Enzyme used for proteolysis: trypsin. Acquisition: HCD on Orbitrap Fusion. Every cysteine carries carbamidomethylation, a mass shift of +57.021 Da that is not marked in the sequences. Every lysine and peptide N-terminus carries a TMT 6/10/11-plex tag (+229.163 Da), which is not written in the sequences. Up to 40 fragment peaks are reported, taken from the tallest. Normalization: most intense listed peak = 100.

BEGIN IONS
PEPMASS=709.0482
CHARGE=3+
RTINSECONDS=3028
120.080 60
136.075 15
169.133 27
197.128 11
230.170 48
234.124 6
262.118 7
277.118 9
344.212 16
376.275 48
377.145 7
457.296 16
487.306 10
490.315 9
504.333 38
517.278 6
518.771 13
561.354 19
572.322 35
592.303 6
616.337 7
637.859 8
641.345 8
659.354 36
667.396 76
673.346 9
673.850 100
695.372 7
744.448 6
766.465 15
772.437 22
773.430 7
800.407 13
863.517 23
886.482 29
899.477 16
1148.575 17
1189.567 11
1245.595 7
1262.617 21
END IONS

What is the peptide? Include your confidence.
NIN[+0.9840]SINFDNPVYQK, very strong, 99%

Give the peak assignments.
667.396 y(3)
120.080 imm(F)
230.170 tag ion
376.275 y(1)
504.333 y(2)
659.354 b(4)
572.322 b(3)
886.482 b(6)
169.133 internal PV-CO
863.517 y(5)
772.437 b(5)
1262.617 b(9)
1148.575 b(8)
344.212 b(1)
457.296 b(2)
766.465 y(4)
136.075 imm(Y)
197.128 internal PV
487.306 y(2)-NH3
641.345 b(4)-H2O
377.145 internal NFD
1245.595 b(9)-NH3
262.118 internal NF
744.448 a(5)
234.124 internal NF-CO

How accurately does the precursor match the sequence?
The theoretical value, m/z 709.0492, yields a relative error of -1.4 ppm.

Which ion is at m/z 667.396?
Peak at m/z 667.396, assigned y(3): the last 3 residues (YQK), charge 1+.

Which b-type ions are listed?
b1, b2, b3, b4, b5, b6, b8 and b9.

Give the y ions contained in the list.
y1, y2, y3, y4 and y5.